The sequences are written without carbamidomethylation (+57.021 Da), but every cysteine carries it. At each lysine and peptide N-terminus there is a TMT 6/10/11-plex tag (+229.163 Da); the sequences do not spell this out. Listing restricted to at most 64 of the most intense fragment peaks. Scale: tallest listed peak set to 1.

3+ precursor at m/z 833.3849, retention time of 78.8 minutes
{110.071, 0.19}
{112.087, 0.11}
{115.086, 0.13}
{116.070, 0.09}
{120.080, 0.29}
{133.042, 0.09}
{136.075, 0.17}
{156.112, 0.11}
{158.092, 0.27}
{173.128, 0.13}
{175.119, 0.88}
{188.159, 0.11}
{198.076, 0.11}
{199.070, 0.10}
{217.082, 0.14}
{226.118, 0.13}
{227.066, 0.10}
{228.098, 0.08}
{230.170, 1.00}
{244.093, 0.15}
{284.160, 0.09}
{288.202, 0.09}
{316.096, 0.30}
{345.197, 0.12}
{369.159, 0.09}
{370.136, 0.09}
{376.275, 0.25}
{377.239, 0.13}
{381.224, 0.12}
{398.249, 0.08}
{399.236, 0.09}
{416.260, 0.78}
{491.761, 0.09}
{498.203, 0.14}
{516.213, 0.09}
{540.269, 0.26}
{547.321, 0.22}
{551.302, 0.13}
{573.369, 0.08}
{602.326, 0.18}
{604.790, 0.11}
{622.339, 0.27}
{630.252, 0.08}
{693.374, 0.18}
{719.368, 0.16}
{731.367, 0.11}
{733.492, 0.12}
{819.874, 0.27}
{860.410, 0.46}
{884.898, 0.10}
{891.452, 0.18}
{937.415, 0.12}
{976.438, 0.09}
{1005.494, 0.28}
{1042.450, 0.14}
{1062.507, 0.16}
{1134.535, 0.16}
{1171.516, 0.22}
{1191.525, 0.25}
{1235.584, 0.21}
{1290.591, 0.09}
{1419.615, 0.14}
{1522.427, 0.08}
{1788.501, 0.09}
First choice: FSSAARDDEVSEDEEADQLR (99%)
Molecular formula: C99[13C]4H161N28[15N]O43
Monoisotopic mass: 2497.1408 Da
Intensity explained: 54%
Protein: Peroxisomal leader peptide-processing protease (TYSND1, Q2T9J0)
Residues: 161-180
Organism: Homo sapiens
Assignments: 175.119 y(1), 288.202 y(2), 416.260 y(3), 602.326 y(5), 731.367 y(6), 860.410 y(7), 1419.615 y(12), 377.239 b(1), 551.302 b(3), 622.339 b(4), 693.374 b(5), 540.269 b(8)^2, 604.790 b(9)^2, 819.874 b(13)^2, 158.092 y(1)-NH3, 398.249 y(3)-H2O, 399.236 y(3)-NH3, 1062.507 b(8)-NH3, 199.070 int(SE-H2O), 217.082 int(SE), 244.093 int(DQ), 112.087 immonium R-NH3, 120.080 immonium F, 230.170 tag ion

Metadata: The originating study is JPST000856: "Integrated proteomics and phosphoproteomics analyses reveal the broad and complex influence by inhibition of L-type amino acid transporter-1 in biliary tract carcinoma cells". The specimen is from Homo sapiens. Recorded for this sample: strain: KKU-213; material: biliary tract cancer cells; extract: whole proteome. The proteins were cleaved with trypsin. Acquisition was done on Q Exactive.